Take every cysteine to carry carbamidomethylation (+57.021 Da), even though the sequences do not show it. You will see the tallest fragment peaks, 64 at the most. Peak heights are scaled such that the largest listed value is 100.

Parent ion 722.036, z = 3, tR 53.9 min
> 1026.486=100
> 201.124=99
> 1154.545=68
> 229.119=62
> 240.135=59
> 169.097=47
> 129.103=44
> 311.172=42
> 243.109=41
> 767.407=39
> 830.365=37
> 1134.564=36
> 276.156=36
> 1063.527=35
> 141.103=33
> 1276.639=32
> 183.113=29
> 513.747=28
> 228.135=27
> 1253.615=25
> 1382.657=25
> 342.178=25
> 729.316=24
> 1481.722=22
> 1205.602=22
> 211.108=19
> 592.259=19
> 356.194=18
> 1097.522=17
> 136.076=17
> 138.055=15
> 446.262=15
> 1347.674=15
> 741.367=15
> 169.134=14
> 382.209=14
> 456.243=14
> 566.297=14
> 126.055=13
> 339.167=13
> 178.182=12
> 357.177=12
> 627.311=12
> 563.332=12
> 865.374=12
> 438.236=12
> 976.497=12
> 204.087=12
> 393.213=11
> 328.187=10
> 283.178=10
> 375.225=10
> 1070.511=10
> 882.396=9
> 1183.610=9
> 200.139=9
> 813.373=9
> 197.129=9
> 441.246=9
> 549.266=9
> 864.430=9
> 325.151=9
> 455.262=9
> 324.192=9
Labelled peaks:
141.103: internal AP-CO
169.097: internal AP
169.134: internal PV-CO
197.129: internal PV
200.139: internal IN-CO
201.124: a2
211.108: b2-H2O
228.135: internal IN
229.119: b2
243.109: internal NQ
324.192: b3-H2O
328.187: internal VVE
342.178: internal NQV
356.194: internal INQ
357.177: internal EVGA
438.236: b4-H2O
441.246: internal NQVV
455.262: internal VINQ
456.243: b4
513.747: y10++
549.266: y11++
563.332: internal PVTHK
566.297: b5-H2O
592.259: y6
627.311: y13++
729.316: y7
741.367: y15++
830.365: y8
1026.486: y10
1097.522: y11
1154.545: y12
1253.615: y13
1382.657: y14
1481.722: y15
Candidates:
  EVINQVVEVGAPVTHKGDESG (confidence 99%)
Modifications: none
Molecular formula: C92H150N26O34
Intensity explained: 60%
Bond coverage: 11 of 20
Observed mass: 2163.086 Da
Residues the ladder does not order: E1-V2, I3-N4, Q5-V6, P12-V13, K16-G21

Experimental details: The enzyme used for digestion was trypsin. Peptides were fragmented with HCD and the spectra were recorded on Orbitrap Fusion Lumos.